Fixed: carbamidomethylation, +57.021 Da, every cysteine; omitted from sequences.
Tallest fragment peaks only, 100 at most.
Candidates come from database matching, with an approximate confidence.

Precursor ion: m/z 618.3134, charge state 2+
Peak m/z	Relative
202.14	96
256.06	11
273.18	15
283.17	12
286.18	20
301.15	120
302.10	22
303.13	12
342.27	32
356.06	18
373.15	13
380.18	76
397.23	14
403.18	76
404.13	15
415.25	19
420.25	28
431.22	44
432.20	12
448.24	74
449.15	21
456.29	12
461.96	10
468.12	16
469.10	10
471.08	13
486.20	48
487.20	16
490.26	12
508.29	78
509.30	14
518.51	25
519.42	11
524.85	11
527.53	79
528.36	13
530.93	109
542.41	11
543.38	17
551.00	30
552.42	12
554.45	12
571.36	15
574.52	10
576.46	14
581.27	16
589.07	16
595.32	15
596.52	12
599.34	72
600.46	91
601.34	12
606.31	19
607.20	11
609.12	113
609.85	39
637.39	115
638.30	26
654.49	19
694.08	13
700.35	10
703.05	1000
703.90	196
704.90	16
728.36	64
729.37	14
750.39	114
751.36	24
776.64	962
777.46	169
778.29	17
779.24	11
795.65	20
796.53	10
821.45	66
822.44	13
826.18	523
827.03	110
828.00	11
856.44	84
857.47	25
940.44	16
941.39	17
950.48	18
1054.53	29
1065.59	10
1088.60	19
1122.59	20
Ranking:
- IGDEAIEKPTY	99%
Modified residues: none; Calculated mass: 1234.6081 Da; Share of listed intensity explained: 18%; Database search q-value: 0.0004; Protein's organism: Homo sapiens; Order taken from the database: I1-D3, P9-T10
Ions assigned: 380.18 [y3], 508.29 [y4], 637.39 [y5], 750.39 [y6], 821.45 [y7], 286.18 [b3], 486.20 [b5], 599.34 [b6], 728.36 [b7], 856.44 [b8], 1054.53 [b10], 609.12 [precursor-H2O++], 487.20 [b5 iso1], 509.30 [y4 iso1], 638.30 [y5 iso1], 729.37 [b7 iso1], 751.36 [y6 iso1], 822.44 [y7 iso1], 857.47 [b8 iso1]

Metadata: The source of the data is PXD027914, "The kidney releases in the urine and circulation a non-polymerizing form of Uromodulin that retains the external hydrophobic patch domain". This sample is of Homo sapiens origin. Peptides were generated by digestion with chymotrypsin. Peptides were fragmented with CID. Fragment masses are of low resolution, good to about 0.5 m/z.